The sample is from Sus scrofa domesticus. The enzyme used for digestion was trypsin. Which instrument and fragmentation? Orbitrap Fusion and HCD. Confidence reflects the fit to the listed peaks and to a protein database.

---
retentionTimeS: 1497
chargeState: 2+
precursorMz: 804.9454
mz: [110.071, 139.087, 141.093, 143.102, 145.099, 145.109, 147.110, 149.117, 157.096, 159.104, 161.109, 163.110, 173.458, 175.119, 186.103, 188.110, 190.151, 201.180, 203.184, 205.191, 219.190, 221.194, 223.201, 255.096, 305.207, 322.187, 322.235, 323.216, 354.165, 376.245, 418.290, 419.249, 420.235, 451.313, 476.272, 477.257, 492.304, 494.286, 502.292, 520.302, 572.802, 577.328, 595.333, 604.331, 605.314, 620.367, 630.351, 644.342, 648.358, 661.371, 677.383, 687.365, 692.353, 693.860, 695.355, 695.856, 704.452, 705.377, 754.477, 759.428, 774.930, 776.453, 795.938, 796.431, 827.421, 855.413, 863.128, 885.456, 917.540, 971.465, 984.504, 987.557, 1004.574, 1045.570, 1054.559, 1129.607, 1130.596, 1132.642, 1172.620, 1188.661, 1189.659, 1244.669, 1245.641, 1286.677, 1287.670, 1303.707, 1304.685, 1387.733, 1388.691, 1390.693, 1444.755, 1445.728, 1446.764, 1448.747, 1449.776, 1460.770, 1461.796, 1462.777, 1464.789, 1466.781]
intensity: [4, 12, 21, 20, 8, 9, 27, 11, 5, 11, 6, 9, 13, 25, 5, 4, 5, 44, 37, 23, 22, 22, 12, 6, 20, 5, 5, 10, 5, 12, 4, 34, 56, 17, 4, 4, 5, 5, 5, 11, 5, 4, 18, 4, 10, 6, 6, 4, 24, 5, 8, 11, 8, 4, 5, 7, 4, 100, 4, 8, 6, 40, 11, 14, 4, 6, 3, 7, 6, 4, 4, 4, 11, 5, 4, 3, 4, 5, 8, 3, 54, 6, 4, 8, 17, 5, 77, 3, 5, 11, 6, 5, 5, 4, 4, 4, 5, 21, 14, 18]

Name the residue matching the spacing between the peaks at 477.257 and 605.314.
Gap 128.057: glutamine (Q), residue mass 128.059.

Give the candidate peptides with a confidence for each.
[iTRAQ8plex]-DGQSYK[iTRAQ8plex]FR
Certainty: 0.99

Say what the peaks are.
m/z 175.119: y1 +R
m/z 322.187: y2 +F
m/z 754.477: y3 +K[iTRAQ8plex]
m/z 917.540: y4 +Y
m/z 1004.574: y5 +S
m/z 1132.642: y6 +Q
m/z 1189.659: y7 +G
m/z 595.333: y7^2+
m/z 420.235: b1 +[iTRAQ8plex]-D
m/z 477.257: b2 +G
m/z 605.314: b3 +Q
m/z 692.353: b4 +S
m/z 855.413: b5 +Y
m/z 987.557: y5-NH3
m/z 494.286: y5-NH3^2+
m/z 1172.620: y7-NH3
m/z 577.328: a3
m/z 827.421: a5
m/z 795.938: parent-H2O^2+
m/z 796.431: parent-NH3^2+

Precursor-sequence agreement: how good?
Using the theoretical m/z of 804.9513, one obtains an error of -7.4 ppm.

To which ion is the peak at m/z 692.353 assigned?
At m/z 692.353 the ion is b4, which denotes the first 4 residues (DGQS), charge 1+.

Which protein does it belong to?
Titin (A0A480SN35), residues 11956 to 11963; the same sequence is also encoded elsewhere (other genes: 19).

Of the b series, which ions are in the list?
b1, b2, b3, b4 and b5.